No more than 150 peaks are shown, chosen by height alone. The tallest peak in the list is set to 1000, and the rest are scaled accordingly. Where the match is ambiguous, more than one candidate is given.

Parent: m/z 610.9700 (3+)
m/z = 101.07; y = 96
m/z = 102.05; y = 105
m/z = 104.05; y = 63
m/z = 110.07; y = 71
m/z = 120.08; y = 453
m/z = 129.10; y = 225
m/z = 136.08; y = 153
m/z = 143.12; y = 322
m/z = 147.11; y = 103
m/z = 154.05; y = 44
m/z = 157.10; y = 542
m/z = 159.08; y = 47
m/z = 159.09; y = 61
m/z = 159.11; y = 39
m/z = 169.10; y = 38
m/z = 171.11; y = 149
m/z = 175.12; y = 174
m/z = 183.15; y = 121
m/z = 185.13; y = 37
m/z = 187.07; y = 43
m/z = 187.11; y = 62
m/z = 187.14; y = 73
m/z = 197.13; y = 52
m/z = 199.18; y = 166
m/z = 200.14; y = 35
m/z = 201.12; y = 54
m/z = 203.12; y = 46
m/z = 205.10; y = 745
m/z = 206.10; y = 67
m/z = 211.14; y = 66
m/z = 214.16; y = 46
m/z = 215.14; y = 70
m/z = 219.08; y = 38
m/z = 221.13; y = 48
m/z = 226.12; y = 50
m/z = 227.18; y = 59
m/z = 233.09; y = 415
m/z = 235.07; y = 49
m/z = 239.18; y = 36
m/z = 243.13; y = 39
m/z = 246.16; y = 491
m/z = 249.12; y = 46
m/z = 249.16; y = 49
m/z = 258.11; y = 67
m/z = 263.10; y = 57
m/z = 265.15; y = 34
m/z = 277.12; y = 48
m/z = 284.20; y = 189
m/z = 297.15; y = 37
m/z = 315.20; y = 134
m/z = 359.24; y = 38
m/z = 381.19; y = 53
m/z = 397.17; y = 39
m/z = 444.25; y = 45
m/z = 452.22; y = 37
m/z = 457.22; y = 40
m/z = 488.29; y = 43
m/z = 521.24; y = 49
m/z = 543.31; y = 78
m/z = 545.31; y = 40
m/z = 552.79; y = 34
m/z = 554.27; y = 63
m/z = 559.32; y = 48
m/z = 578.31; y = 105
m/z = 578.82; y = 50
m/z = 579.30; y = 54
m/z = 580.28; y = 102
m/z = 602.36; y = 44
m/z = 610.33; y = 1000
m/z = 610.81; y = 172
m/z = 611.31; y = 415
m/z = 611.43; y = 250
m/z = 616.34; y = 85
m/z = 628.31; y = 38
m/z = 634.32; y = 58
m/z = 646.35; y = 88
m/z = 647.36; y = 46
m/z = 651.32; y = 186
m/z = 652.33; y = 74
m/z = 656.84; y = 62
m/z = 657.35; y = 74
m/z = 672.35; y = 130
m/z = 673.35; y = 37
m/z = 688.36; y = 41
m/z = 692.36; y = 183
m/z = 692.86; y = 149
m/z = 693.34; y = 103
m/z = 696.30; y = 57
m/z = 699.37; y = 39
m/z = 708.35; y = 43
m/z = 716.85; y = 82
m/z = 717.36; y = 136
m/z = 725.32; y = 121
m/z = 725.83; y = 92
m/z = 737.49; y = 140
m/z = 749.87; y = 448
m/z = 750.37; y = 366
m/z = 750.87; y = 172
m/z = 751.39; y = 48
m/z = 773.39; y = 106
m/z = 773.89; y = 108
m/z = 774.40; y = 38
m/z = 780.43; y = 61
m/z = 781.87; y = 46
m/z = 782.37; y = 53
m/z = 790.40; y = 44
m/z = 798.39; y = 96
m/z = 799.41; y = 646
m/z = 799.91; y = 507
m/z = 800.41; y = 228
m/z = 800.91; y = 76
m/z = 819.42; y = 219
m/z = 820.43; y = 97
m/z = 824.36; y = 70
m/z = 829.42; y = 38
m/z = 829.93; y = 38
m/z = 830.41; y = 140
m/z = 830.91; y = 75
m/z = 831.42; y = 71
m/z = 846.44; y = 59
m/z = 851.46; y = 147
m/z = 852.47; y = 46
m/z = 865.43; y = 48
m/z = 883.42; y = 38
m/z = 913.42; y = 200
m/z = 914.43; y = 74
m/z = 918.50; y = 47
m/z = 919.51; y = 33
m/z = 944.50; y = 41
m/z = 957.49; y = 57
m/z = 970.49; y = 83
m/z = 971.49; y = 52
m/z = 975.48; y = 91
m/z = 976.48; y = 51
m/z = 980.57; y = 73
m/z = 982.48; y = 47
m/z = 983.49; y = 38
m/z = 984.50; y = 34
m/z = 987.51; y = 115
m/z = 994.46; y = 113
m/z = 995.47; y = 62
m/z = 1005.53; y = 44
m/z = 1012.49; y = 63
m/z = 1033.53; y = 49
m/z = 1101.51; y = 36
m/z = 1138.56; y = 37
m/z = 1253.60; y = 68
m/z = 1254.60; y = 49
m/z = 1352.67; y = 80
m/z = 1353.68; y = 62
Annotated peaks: 120.08 F immonium, 129.10 y1-H2O, 819.42 y7, 913.42 b10, 651.32 b8, 315.20 y3, 672.35 y6, 102.05 E immonium, 147.11 y1, 580.28 b7, 820.43 y7 isotope, 798.39 b9, 543.31 y5, 914.43 b10 isotope, 652.33 b8 isotope, 110.07 H immonium, 1012.49 b11, 201.12 y2-NH3, 381.19 b4, 1033.53 y9, 918.50 y8, 444.25 y4, 457.22 b10^2, 452.22 b5, 673.35 y6 isotope, 200.14 y2-H2O
Candidates, best first:
#1 SGHVAGAAFDVFEVEPAK (prob. 99%)
PTMs: none | Elemental formula: C83H123N21O26 | Calculated monoisotopic mass: 1829.8948 Da | Precursor mass error: -3.6 ppm | Share of listed intensity explained: 17% | Backbone bonds with an ion: 12 of 17 | Stretches of unproven order: S1-V4, G6-A7, P16-A17

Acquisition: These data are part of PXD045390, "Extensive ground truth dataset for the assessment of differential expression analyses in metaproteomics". Digestion protease: trypsin. Fragmentation was carried out by HCD, with Orbitrap Exploris 480 as the instrument.